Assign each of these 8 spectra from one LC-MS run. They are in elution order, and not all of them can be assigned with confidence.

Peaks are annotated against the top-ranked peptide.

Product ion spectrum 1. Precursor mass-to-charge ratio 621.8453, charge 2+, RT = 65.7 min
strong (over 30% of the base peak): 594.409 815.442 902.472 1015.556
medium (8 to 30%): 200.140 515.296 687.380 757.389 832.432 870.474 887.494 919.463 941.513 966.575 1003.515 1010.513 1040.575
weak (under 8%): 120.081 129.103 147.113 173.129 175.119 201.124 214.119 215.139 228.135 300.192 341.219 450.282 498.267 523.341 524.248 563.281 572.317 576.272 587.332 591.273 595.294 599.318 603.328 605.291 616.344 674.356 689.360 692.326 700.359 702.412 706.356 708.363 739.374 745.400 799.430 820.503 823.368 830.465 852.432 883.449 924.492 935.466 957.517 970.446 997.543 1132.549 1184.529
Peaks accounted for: 175.119 (y_1); 515.296 (y_5); 616.344 (y_6); 687.380 (y_7); 815.442 (y_9); 902.472 (y_10); 1015.556 (y_11); 228.135 (b_2); 341.219 (b_3); 498.267 (y_5-17); 599.318 (y_6-17); 997.543 (y_11-18); 200.140 (a_2)
Proposed peptide: NLLSGAATPSGVR (confidence 99%)
Monoisotopic mass: 1241.6728 Da
Share of listed intensity explained: 41%
Residues whose order the peaks leave open: N1-L2, G5-A6, P9-V12
Further peaks fit a co-eluting peptide: SLVAIGTHDLSK/2 at m/z 620.85, with 147.113 (y_1); 201.124 (b_2); 300.192 (b_3); 757.389 (y_7); 870.474 (y_8); 941.513 (y_9); 1040.575 (y_10)

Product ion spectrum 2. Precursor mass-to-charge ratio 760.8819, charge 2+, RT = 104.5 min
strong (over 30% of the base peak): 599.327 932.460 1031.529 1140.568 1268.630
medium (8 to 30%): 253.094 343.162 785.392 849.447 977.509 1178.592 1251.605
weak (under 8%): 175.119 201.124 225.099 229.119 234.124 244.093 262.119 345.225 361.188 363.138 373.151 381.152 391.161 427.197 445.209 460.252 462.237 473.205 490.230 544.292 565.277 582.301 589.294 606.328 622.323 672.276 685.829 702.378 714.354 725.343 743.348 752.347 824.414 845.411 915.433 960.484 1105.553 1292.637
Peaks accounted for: 175.119 (y_1); 599.327 (y_5); 714.354 (y_6); 785.392 (y_7); 932.460 (y_8); 1031.529 (y_9); 1178.592 (y_10); 1292.637 (y_11); 229.119 (b_2); 343.162 (b_3); 490.230 (b_4); 589.294 (b_5); 582.301 (y_5-17); 915.433 (y_8-17); 473.205 (b_4-17); 201.124 (a_2); 462.237 (a_4); 234.124 (internal NF-28); 244.093 (internal EN); 262.119 (internal NF); 361.188 (internal NFV); 373.151 (internal ENF-18); 391.161 (internal ENF)
Proposed peptide: VENFVFADPAQQR (confidence 99%)
Monoisotopic mass: 1519.7419 Da
Share of listed intensity explained: 59%
Organism: Toxoplasma gondii
Residues whose order the peaks leave open: V1-E2, P9-Q12

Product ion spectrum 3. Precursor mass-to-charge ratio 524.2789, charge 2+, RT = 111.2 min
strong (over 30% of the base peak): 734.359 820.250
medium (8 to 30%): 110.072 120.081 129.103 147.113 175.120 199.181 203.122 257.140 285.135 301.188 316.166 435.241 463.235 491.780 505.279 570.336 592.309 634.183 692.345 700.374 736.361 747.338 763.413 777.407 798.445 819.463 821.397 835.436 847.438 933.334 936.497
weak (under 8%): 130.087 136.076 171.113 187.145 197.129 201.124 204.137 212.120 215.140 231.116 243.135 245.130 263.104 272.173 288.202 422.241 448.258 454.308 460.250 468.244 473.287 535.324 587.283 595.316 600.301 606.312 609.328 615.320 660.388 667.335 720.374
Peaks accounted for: 147.113 (y_1); 204.137 (y_2); 301.188 (y_3); 448.258 (y_4); 595.316 (y_5); 763.413 (y_7); 285.135 (b_2); 600.301 (b_5); 129.103 (y_1-18); 130.087 (y_1-17); 257.140 (a_2); 316.166 (internal FPA); 463.235 (internal FPAF); 110.072 (H immonium); 120.081 (F immonium)
Proposed peptide: HFPAFFPGK (confidence 90%)
Monoisotopic mass: 1046.5338 Da
Share of listed intensity explained: 25%
Residues whose order the peaks leave open: H1-F2, P3-A4

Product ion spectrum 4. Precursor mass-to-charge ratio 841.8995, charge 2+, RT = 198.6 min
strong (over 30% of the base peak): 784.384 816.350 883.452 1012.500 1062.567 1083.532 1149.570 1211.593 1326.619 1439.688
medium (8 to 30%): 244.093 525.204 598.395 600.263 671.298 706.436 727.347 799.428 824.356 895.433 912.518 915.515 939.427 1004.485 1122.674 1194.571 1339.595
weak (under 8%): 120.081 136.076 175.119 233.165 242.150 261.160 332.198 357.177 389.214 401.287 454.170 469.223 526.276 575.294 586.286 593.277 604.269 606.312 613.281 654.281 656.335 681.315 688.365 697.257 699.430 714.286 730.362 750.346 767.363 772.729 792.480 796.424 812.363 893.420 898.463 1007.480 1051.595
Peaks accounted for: 175.119 (y_1); 469.223 (y_3); 784.384 (y_6); 883.452 (y_7); 1211.593 (y_10); 1326.619 (y_11); 244.093 (b_2); 357.177 (b_3); 600.263 (b_5); 671.298 (b_6); 1012.500 (b_9); 1083.532 (b_10); 767.363 (y_6-17); 1194.571 (y_10-17); 242.150 (internal QL); 136.076 (Y immonium)
Proposed peptide: DQLDQAEVLAMYMR (confidence 99%)
Monoisotopic mass: 1681.7804 Da
Share of listed intensity explained: 51%
Organism: Toxoplasma gondii
Residues whose order the peaks leave open: D1-Q2, Y12-M13

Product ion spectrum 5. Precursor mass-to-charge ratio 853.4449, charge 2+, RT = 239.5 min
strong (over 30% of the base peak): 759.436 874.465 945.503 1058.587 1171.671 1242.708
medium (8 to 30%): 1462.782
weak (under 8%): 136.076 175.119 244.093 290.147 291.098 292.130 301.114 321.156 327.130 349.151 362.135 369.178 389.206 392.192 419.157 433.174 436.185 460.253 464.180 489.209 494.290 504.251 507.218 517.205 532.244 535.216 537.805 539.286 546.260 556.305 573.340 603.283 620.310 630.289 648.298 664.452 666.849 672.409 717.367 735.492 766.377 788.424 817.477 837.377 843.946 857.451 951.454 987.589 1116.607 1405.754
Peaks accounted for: 175.119 (y_1); 290.147 (y_2); 460.253 (y_4); 573.340 (y_5); 672.409 (y_6); 759.436 (y_7); 874.465 (y_8); 945.503 (y_9); 1058.587 (y_10); 1171.671 (y_11); 1242.708 (y_12); 1462.782 (y_14); 244.093 (b_3); 301.114 (b_4); 464.180 (b_5); 535.216 (b_6); 648.298 (b_7); 556.305 (y_5-17); 517.205 (b_6-18); 630.289 (b_7-18); 436.185 (a_5); 507.218 (a_6); 620.310 (a_7); 292.130 (internal AGY); 349.151 (internal GAGY); 136.076 (Y immonium)
Proposed peptide: DGAGYALLADSVLAVDR (confidence 99%)
Monoisotopic mass: 1704.8683 Da
Share of listed intensity explained: 88%
Residues whose order the peaks leave open: D1-A3, A14-V15

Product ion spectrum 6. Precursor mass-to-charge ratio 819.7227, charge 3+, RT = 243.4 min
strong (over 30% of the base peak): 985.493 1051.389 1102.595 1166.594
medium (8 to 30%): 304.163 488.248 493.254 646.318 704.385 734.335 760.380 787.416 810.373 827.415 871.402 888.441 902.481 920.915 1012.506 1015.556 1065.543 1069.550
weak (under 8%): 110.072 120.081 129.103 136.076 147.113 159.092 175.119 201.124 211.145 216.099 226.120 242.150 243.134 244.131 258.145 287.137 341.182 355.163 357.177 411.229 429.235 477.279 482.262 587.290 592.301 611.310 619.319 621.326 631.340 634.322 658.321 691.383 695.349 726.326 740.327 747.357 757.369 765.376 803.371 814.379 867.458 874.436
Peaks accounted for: 175.119 (y_1); 304.163 (y_2); 631.340 (y_5); 760.380 (y_6); 888.441 (y_7); 985.493 (y_8); 493.254 (y_8^2); 287.137 (y_2-17); 871.402 (y_7-17); 634.322 (y_11-17^2); 814.379 (b_7-18); 355.163 (internal PQE); 357.177 (internal QEV); 110.072 (H immonium)
Proposed peptide: DMIEMIVHGM[Oxidation]EGIPQEVIDER (confidence 65%); alternatively DMIEM[Oxidation]IVHGMEGIPQEVIDER (confidence 15%); alternatively DM[Oxidation]IEMIVHGMEGIPQEVIDER (confidence 5%)
Organism: Toxoplasma gondii

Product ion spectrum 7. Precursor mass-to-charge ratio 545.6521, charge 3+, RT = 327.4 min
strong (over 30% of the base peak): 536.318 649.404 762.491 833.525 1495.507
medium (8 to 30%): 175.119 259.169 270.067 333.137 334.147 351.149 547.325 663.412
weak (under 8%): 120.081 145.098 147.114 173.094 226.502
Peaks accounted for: 175.119 (y_1); 536.318 (y_4); 649.404 (y_5); 762.491 (y_6); 833.525 (y_7); 173.094 (b_2); 145.098 (a_2); 120.081 (F immonium)
Proposed peptide: TAVVAAM[Oxidation]AAALITLFR (confidence 90%)
Monoisotopic mass: 1633.9225 Da
Share of listed intensity explained: 51%
Residues whose order the peaks leave open: T1-A2, V3-A9, T13-F15

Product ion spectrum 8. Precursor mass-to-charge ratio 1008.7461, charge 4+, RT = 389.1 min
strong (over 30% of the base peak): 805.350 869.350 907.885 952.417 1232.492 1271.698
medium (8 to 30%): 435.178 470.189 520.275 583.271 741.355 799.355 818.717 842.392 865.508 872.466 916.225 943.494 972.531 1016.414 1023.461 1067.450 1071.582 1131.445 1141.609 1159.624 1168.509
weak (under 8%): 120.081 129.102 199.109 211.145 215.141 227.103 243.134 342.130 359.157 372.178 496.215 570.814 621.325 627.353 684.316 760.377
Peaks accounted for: 496.215 (y_4); 869.350 (y_7); 435.178 (y_7^2); 1016.414 (y_8); 1131.445 (y_9); 1232.492 (y_10); 907.885 (y_15^2); 520.275 (b_4); 1071.582 (b_10); 1271.698 (b_12); 805.350 (y_7-64); 952.417 (y_8-64); 1067.450 (y_9-64); 627.353 (b_12-18^2); 199.109 (internal EP-28); 211.145 (internal PL); 215.141 (internal IT); 227.103 (internal EP); 243.134 (internal IE); 342.130 (internal PED); 372.178 (internal IEE); 470.189 (internal PEDQ); 583.271 (internal PEDQL); 684.316 (internal PEDQLT); 120.081 (F immonium)
Proposed peptide: KYVEPLANGVSIITTFIEELPEDQLTDFPEM[Oxidation]SM[Oxidation]SR (confidence 90%)
Monoisotopic mass: 4030.9432 Da
Share of listed intensity explained: 71%
Residues whose order the peaks leave open: K1-E4, P5-V10, S11-I12, I13-L20, P21-L25, P29-M31, S32-R35

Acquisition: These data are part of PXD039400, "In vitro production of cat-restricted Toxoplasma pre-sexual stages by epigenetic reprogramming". The study covers Homo sapiens and Toxoplasma gondii RH. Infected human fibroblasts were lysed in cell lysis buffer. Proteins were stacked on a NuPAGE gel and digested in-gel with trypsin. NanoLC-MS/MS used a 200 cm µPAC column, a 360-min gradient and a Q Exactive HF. Recorded for this sample: strain: RH AP2XII-1 mAID / AP2XI-2 mAID; material: infected human foreskin fibroblast cells; genotype: AP2XII-1 and AP2XI-2 conditional double knockdown (auxin-inducible degron); treatment: indole-3-acetic acid (AP2 depletion); time: 48 h; medium: DMEM with 10% fetal bovine serum. The digest was prepared with trypsin. Measurements were performed with Q Exactive HF as the instrument.